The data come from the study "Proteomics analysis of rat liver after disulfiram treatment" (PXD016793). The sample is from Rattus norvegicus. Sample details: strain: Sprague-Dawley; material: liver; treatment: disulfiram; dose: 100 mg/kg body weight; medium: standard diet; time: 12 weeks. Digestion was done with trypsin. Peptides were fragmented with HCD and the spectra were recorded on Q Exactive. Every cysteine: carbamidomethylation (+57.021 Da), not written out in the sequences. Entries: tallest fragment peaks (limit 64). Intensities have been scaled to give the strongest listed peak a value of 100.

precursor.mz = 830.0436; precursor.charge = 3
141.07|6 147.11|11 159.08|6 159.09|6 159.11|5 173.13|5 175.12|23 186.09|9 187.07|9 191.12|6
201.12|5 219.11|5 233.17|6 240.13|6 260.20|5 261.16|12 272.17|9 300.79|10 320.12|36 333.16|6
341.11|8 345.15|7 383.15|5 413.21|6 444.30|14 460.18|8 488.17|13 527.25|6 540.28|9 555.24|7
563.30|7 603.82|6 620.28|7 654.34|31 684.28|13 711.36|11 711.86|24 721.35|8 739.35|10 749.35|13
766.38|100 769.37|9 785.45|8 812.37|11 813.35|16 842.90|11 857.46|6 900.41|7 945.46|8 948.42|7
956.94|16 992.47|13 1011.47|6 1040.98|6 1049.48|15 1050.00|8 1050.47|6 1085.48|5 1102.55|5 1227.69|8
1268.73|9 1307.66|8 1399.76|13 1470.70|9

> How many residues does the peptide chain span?
Peptide length = 22 residues.

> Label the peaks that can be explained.
- 175.12: y1 +R
- 444.30: y3 +LR
- 603.82: y10²⁺
- 1307.66: y11 +T
- 654.34: y11²⁺
- 711.86: y12²⁺ +N(+0.98)
- 769.37: y13²⁺ +D
- 842.90: y14²⁺ +F
- 956.94: y16²⁺ +NN
- 992.47: y17²⁺ +A
- 1049.48: y18²⁺ +N
- 320.12: b3 +GDF
- 857.46: y7-NH3
- 948.42: y16-NH3²⁺
- 1040.98: y18-NH3²⁺
- 488.17: b5-NH3
- 333.16: internal FAN

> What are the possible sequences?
{"GDFANANNFDN(+0.98)TFGQVSEDLRR": "very high"}

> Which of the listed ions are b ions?
b3.

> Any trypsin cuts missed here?
Total missed: 1 (after R21).

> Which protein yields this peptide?
Fibrinogen alpha chain (Fga, P06399), residues 116 to 137.

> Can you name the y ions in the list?
y1, y3, y10, y11, y12, y13, y14, y16, y17 and y18.